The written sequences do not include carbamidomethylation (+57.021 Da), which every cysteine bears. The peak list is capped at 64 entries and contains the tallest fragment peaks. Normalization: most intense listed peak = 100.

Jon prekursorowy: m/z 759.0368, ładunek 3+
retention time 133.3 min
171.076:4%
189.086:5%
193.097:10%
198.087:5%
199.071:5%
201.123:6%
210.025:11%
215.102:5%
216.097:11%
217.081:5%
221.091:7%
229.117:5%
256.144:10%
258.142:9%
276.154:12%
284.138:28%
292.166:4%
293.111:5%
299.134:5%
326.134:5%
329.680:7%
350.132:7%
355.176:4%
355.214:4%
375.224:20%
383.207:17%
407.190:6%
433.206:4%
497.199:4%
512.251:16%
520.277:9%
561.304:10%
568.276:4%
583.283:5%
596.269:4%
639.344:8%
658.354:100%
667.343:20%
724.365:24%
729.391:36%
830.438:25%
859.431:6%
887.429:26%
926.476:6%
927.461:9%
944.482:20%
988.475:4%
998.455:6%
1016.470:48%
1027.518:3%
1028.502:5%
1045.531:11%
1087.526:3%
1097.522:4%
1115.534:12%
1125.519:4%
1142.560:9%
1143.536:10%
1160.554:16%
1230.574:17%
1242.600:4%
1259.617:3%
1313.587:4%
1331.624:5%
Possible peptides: {"KYDLFGYEVDTNTAPWVEK": "99%"}
Modified residues: none
Chemical formula: C106H151N23O33
Calculated mass: 2274.0845 Da
Error: +1.8 ppm
Backbone bonds with an ion: 16 of 18
Neutral mass: 2274.089 Da
Peak assignments: 189.086 (internal DT-28); 193.097 (internal GY-28); 198.087 (internal TN-18); 199.071 (internal DT-18); 201.123 (internal DL-28); 215.102 (internal VD); 216.097 (internal TN); 217.081 (internal DT); 221.091 (internal GY); 229.117 (internal DL); 256.144 (internal PW-28); 258.142 (y2-18); 276.154 (y2); 284.138 (internal PW); 292.166 (b2); 293.111 (internal YE); 329.680 (y5(2+)); 350.132 (internal GYE); 355.176 (internal APW); 375.224 (y3); 383.207 (internal PWV); 407.190 (b3); 433.206 (internal DLFG); 497.199 (internal FGYE); 512.251 (internal PWVE); 520.277 (b4); 561.304 (y4); 639.344 (a5); 658.354 (y5); 667.343 (b5); 724.365 (b6); 729.391 (y6); 830.438 (y7); 859.431 (a7); 887.429 (b7); 926.476 (y8-18); 927.461 (y8-17); 944.482 (y8); 988.475 (a8); 998.455 (b8-18); 1016.470 (b8); 1027.518 (y9-18); 1028.502 (y9-17); 1045.531 (y9); 1097.522 (b9-18); 1115.534 (b9); 1143.536 (y10-17); 1160.554 (y10); 1230.574 (b10); 1242.600 (y11-17); 1259.617 (y11); 1331.624 (b11)

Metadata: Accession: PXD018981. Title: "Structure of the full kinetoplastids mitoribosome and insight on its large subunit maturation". The study covers Leishmania tarentolae and Trypanosoma cruzi cruzi. enzyme=trypsin. MS instrument: Q Exactive.